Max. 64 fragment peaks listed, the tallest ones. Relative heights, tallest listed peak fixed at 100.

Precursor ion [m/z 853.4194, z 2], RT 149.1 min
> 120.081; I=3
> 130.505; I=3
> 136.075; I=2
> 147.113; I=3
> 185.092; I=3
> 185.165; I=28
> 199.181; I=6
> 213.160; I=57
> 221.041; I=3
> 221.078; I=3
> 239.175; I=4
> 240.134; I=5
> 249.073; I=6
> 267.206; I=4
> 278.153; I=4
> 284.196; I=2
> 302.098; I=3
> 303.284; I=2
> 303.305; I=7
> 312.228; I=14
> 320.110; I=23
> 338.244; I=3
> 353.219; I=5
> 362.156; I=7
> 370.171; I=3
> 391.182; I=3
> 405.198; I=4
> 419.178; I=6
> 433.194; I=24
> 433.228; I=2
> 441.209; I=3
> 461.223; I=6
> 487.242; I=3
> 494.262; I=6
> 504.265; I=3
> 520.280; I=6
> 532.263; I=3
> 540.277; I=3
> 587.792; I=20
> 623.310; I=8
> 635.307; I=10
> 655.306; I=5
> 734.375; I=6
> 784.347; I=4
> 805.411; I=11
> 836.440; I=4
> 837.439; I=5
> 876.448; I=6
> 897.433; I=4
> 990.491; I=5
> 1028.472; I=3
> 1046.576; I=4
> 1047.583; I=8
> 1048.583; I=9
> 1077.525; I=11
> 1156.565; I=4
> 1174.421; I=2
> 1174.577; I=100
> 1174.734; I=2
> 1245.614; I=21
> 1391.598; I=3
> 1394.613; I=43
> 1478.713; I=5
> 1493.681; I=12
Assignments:
y1	147.11
y2	278.15
y4	520.28
y5	635.31
y6	734.38
y7	805.41
y8	876.45
y9	990.49
y10	1077.53
y11	1174.58
y11^2	587.79
y12	1245.61
y12^2	623.31
y13	1394.61
y14	1493.68
b2	213.16
b3	312.23
b4	461.22
b5	532.26
y9-17^2	487.24
y11-18	1156.57
a2	185.17
a4	433.23
a5	504.27
int. PS	185.09
int. C[+45.9877]A	221.04
int. VC[+45.9877]-28	221.08
int. VC[+45.9877]	249.07
int. VC[+45.9877]A	320.11
int. LVC[+45.9877]	362.16
int. APSN	370.17
int. LVC[+45.9877]A	433.19
int. PSNAA	441.21
int. PSNAAV	540.28
Putative IDs:
1. VLVC[+45.9877]APSNAAVDELMK [high]
Molecular formula: C72H124N18O23S3; Error: -0.4 ppm; Bond coverage: 13 of 15; Organism: Mus musculus

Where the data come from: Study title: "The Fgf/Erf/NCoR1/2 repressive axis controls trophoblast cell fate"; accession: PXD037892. Derived from Mus musculus. Conditions of this sample: strain: TSGFP trophoblast stem cell line; material: trophoblast stem cells; genotype: Tbl1x-3xFlag overexpression; treatment: PD0325901; dose: 3 µM; extract: anti-FLAG co-immunoprecipitation of nuclear extract, on-bead digest; method: Q Exactive HF. Protease used: trypsin. Precursors were fragmented using HCD.